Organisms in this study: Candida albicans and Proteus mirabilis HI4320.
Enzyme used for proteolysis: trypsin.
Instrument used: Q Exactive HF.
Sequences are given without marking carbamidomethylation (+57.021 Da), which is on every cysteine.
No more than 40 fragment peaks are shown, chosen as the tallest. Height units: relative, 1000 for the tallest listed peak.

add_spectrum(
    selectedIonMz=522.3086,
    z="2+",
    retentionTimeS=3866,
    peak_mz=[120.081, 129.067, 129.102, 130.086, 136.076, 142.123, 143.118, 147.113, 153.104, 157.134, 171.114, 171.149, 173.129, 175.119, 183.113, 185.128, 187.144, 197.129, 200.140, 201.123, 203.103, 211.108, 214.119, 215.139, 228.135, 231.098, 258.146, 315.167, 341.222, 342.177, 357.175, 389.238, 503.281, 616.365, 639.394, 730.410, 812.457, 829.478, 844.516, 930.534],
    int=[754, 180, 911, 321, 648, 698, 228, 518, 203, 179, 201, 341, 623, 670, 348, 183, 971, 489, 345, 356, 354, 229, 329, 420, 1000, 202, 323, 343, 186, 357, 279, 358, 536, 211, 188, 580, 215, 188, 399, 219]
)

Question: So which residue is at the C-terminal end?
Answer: Lysine (K)

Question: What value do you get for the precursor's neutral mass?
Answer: A neutral mass of 1042.603 Da follows from (m/z − 1.00728) × 2.

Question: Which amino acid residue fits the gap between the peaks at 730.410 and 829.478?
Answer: Difference 99.068, in line with valine (V) (residue mass 99.068).

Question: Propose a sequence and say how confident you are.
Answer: {"ITVNLNLEK": 0.99}

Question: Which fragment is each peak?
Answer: 129.102 is y1-H2O; 130.086 is y1-NH3; 147.113 is y1; 187.144 is a2; 197.129 is b2-H2O; 215.139 is b2; 258.146 is y2-H2O; 315.167 is int(TVN); 342.177 is int(NLN); 357.175 is int(NLE); 389.238 is y3; 503.281 is y4; 616.365 is y5; 730.410 is y6; 812.457 is y7-NH3; 829.478 is y7; 930.534 is y8

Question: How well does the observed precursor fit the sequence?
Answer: Computed m/z 522.3084, giving +0.4 ppm error.

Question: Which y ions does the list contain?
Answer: y1, y3, y4, y5, y6, y7 and y8.